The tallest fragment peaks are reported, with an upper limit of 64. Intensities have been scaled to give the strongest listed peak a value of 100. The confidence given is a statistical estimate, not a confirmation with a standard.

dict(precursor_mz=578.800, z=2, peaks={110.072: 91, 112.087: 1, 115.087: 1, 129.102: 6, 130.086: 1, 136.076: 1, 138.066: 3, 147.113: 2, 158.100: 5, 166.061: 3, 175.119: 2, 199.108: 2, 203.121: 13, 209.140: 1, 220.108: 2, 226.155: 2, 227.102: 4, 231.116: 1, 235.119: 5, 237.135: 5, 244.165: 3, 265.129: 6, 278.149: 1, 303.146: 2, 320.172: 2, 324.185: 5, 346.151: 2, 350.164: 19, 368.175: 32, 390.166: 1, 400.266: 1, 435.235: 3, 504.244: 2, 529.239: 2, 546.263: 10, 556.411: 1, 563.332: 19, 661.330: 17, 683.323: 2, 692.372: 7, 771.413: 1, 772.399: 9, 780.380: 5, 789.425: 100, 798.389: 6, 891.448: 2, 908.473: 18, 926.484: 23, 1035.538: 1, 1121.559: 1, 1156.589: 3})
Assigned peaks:
- 147.113: y1 +K
- 244.165: y2 +P
- 400.266: y3 +R
- 563.332: y4 +Y
- 692.372: y5 +E
- 789.425: y6 +P
- 926.484: y7 +H
- 231.116: b2 +MV
- 368.175: b3 +H
- 129.102: y1-H2O
- 130.086: y1-NH3
- 226.155: y2-H2O
- 771.413: y6-H2O
- 772.399: y6-NH3
- 908.473: y7-H2O
- 350.164: b3-H2O
- 203.121: a2
- 1156.589: p
- 199.108: int PE-CO
- 209.140: int VH-CO
- 227.102: int PE
- 235.119: int HP
- 237.135: int VH
- 320.172: int YR
- 390.166: int PEY
- 546.263: int PEYR
- 110.072: imm. H
- 112.087: imm. R-NH3
- 136.076: imm. Y
Top hit: MVHPEYRPK - confident, 99%
PTMs: none
Chemical formula: C52H81N15O13S
Theoretical neutral mass: 1155.5859 Da
Intensity explained: 84%
Bond coverage: 7 of 8
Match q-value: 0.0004
Precursor neutral mass: 1155.585 Da
Peptide ends: one end was not made by the enzyme
Stretches of unproven order: M1-V2

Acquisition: Species in the dataset: Spodoptera frugiperda and Trichoplusia ni. The sample: strain: Sf21; material: cells; extract: tryptic peptides, high pH reversed-phase prefractionated; method: MaxQuant Andromeda peak list, HCD FTMS. Protein digestion was performed with trypsin. Fragment m/z values are singly charged equivalents where a charge could be assigned, and as recorded otherwise.